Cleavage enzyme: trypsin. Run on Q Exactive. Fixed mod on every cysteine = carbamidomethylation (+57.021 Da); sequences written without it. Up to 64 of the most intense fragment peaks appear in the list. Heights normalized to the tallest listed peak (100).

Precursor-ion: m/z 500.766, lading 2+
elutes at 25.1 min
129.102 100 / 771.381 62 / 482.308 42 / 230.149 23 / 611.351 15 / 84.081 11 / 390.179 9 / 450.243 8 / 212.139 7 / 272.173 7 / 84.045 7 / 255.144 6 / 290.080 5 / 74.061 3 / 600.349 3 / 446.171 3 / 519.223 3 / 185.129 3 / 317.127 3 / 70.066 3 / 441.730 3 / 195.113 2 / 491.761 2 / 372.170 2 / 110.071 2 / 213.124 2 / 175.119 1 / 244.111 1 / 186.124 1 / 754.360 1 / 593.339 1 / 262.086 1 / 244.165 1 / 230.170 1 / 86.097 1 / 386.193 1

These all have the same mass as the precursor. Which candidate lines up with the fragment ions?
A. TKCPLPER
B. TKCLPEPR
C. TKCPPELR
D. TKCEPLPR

Option D: TKCEPLPR. b and y ions with a match: 7 for A, 8 for B, 7 for C and 10 for D.

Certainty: 0.99
Ion assignments:
- 771.381: y6
- 482.308: y4
- 230.149: b2
- 611.351: y5
- 84.081: immonium K-NH3
- 390.179: b3
- 450.243: y7^2+
- 212.139: b2-H2O
- 272.173: y2
- 84.045: immonium E-H2O
- 255.144: y2-NH3
- 290.080: int(CE)
- 74.061: a1
- 519.223: b4
- 70.066: immonium P
- 441.730: y7-NH3^2+
- 491.761: precursor-H2O^2+
- 372.170: b3-H2O
- 213.124: b2-NH3
- 175.119: y1
- 754.360: y6-NH3
- 593.339: y5-H2O
- 262.086: int(CE-CO)
- 86.097: immonium L/I
- 386.193: y6^2+